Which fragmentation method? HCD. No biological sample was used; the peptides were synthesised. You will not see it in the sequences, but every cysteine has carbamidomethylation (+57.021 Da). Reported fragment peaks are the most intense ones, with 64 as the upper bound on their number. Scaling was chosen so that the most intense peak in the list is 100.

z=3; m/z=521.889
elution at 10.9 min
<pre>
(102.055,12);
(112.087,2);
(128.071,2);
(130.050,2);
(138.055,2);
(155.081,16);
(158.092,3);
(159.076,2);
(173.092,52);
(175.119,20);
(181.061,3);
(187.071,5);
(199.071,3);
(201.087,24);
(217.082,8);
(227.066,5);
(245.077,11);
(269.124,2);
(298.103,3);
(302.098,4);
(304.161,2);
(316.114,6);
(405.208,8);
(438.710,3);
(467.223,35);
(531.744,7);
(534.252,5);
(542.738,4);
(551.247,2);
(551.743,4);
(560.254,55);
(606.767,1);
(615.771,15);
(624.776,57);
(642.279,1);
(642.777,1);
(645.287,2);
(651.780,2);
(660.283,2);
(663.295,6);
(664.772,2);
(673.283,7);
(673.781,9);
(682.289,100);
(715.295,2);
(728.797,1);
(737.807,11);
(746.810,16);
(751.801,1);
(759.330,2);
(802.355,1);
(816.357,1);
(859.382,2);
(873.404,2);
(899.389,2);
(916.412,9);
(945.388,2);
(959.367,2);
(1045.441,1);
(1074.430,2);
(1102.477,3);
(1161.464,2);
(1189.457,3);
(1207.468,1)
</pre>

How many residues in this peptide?
Residue count: 14.

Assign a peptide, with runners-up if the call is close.
AEDEGEGGREETER, probability 0.99

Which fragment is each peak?
* 102.055 = Imm-E
* 112.087 = Imm-R-NH3
* 158.092 = y1-NH3
* 159.076 = int EG-CO
* 173.092 = a2
* 175.119 = y1
* 187.071 = int EG
* 201.087 = b2
* 217.082 = int ED-CO
* 227.066 = int ED-H2O
* 245.077 = int ED
* 298.103 = b3-H2O
* 302.098 = int DEG
* 304.161 = y2
* 316.114 = b3
* 405.208 = y3
* 438.710 = y7++
* 467.223 = y8++
* 531.744 = y9++
* 534.252 = y4
* 551.247 = y10-H2O++
* 551.743 = y10-NH3++
* 560.254 = y10++
* 615.771 = y11-H2O++
* 624.776 = y11++
* 645.287 = y5-H2O
* 663.295 = y5
* 673.283 = y12-H2O++
* 673.781 = y12-NH3++
* 682.289 = y12++
* 737.807 = y13-H2O++
* 746.810 = y13++
* 859.382 = y7-NH3
* 916.412 = y8-NH3
* 1102.477 = y10-NH3

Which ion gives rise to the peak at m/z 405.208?
m/z 405.208 corresponds to y3, i.e. the last 3 residues (TER), charge 1+.

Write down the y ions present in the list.
y1, y2, y3, y4, y5, y7, y8, y9, y10, y11, y12 and y13.

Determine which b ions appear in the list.
b2 and b3.